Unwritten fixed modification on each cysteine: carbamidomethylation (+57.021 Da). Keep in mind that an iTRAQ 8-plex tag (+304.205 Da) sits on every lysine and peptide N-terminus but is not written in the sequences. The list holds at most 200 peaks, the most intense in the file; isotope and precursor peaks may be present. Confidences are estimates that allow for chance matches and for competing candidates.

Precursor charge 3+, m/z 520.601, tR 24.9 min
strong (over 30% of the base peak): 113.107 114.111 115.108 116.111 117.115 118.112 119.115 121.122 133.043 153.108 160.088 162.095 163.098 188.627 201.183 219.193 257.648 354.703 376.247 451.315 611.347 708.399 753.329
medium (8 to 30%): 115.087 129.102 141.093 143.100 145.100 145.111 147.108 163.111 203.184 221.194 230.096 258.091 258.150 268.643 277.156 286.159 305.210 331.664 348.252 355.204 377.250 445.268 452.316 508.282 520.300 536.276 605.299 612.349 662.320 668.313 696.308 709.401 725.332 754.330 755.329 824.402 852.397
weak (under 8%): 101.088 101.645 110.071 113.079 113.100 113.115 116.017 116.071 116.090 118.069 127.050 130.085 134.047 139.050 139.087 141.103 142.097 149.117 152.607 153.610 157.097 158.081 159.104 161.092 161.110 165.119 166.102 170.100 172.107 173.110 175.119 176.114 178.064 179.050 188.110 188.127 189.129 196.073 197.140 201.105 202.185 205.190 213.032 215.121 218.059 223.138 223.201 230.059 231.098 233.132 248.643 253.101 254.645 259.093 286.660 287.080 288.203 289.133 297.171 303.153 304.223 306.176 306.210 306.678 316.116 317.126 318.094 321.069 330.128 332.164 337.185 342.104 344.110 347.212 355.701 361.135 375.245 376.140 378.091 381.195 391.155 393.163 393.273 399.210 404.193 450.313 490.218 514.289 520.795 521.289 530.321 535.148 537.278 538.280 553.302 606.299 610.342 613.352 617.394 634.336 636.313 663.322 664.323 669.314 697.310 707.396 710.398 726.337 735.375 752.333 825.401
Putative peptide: ACCGVPCK (very high)
Elemental formula: C50[13C]14H110N18[15N]2O18S3 | Calculated monoisotopic mass: 1558.7879 Da | Bonds covered: 7 of 7 | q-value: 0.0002 | Organism: Homo sapiens | Residues whose order the peaks leave open: none
Ion assignments:
- y1 +K, 451.315
- y2 +C, 611.347
- y2(2+), 306.176
- y3 +P, 708.399
- y3(2+), 354.703
- b1 +A, 376.247
- b2 +C, 536.276
- b3 +C, 696.308
- b4 +G, 753.329
- b5 +V, 852.397
- a1, 348.252
- a2, 508.282
- a3, 668.313
- a4, 725.332
- a5, 824.402
- CGV internal, 317.126
- CCG internal, 378.091
- imm(C(cam)), 133.043
- whole tag, 305.210
- tag reporter, 113.107
- tag reporter, 113.115
- tag reporter, 114.111
- tag reporter, 115.108
- tag reporter, 116.111
- tag reporter, 117.115
- tag reporter, 118.112
- tag reporter, 119.115
- tag reporter, 121.122
- imm(C(cam)) isotope, 134.047
- whole tag isotope, 306.210
- y2(2+) isotope, 306.678
- y3(2+) isotope, 355.204
- b1 isotope, 377.250
- y1 isotope, 452.316
- b2 isotope, 537.278
- b2 2nd isotope, 538.280
- y2 isotope, 612.349
- y2 2nd isotope, 613.352
- a3 isotope, 669.314
- b3 isotope, 697.310
- y3 isotope, 709.401
- y3 2nd isotope, 710.398
- a4 isotope, 726.337
- b4 isotope, 754.330
- b4 2nd isotope, 755.329
- a5 isotope, 825.401

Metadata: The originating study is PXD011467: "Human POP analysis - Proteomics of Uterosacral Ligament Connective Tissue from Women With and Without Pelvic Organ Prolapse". The sample was prepared from Homo sapiens. The study looks for proteins that differ in uterosacral ligament connective tissue between women with pelvic organ prolapse and control women. Tissue from four prolapse patients and four controls was labelled with iTRAQ, and the labelled samples were pooled and analysed together; candidates were checked by western blot. Sample conditions: material: uterosacral ligament connective tissue. For digestion, trypsin was used. Instrument of acquisition: Q Exactive.